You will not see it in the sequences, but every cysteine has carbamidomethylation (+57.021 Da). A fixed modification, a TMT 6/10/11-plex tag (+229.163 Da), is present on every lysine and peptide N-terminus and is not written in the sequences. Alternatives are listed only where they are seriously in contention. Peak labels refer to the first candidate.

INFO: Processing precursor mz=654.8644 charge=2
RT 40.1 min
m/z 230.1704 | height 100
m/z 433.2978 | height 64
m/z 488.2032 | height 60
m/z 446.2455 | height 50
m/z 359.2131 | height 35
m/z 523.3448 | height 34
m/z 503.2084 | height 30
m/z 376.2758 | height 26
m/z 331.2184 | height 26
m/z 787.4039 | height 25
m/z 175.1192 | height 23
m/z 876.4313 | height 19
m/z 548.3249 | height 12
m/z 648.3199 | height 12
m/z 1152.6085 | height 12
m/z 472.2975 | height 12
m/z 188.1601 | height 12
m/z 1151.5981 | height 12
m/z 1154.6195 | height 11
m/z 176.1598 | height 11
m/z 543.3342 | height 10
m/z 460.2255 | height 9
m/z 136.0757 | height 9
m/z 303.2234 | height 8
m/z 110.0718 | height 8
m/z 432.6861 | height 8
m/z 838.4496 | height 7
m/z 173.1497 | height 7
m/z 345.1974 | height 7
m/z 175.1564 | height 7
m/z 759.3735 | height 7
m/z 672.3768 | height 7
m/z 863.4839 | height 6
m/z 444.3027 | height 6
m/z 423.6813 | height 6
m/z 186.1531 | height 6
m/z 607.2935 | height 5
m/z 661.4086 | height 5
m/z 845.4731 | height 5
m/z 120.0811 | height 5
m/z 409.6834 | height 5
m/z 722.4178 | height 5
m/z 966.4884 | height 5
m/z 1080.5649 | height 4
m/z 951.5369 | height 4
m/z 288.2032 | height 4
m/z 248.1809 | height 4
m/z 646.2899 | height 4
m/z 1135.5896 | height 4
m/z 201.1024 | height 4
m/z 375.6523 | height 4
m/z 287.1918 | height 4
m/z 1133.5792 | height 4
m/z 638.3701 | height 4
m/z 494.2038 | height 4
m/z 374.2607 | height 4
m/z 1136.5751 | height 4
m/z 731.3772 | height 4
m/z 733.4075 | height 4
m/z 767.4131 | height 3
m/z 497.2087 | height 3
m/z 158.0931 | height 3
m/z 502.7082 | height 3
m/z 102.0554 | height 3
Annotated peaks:
ion	m/z
y1	376.2758
y2	433.2978
y3	548.3249
y4	661.4086
y5	863.4839
b1	331.2184
b2	446.2455
b3	648.3199
b5	876.4313
y5-H2O	845.4731
a1	303.2234
intact tag	230.1704
Proposed peptides:
#1 TDW[Oxidation]LDGK 90%
Modified residues: oxidation on W3
Elemental formula: C53[13C]8H95N11[15N]2O18
Theoretical neutral mass: 1307.7127 Da
Precursor error: +1.2 ppm
Intensity explained: 41%
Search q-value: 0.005
Precursor neutral mass: 1307.714 Da
Stretches of unproven order: none

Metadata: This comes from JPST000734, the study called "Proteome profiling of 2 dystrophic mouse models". The sample was prepared from Mus musculus. Experimental condition: strain: C57BL/6 background; material: tibialis anterior muscle; health: mixed: healthy and Duchenne muscular dystrophy models; multiplexed genotypes: wild type, mdx, mdx52 (3 mice each); fraction: IEF fraction 26. Digested with trypsin. Precursors were fragmented using HCD; instrument: Q Exactive.